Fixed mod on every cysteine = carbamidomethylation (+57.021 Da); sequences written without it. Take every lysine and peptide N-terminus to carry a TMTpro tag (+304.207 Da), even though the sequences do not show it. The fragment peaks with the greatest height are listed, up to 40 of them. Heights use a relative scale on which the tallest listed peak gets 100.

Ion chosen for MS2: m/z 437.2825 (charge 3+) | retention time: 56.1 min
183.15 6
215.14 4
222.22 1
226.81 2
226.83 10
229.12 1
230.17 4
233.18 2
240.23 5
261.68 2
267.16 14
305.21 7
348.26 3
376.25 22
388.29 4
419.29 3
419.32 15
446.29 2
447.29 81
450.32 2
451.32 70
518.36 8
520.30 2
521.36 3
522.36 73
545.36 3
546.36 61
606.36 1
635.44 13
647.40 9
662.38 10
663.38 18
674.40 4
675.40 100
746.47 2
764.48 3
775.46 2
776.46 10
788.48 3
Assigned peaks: 451.32 (y1 +K), 522.36 (y2 +A), 261.68 (y2^2+), 635.44 (y3 +L), 764.48 (y4 +E), 376.25 (b1 +A), 447.29 (b2 +A), 546.36 (b3 +V), 675.40 (b4 +E), 788.48 (b5 +L), 746.47 (y4-18), 348.26 (a1), 419.29 (a2), 518.36 (a3), 647.40 (a4), 229.12 (internal-VE), 305.21 (intact tag)
Possible sequences:
#1 AAVELAK - 0.99
Modifications: only the fixed ones; Chemical formula: C47[13C]14H106N10[15N]4O16; Precursor mass error: -0.4 ppm; Intensity explained: 79%; Measured neutral mass: 1308.826 Da; Order taken from the database: none

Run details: Enzymatic digestion was performed using trypsin. The instrument was Orbitrap Fusion Lumos.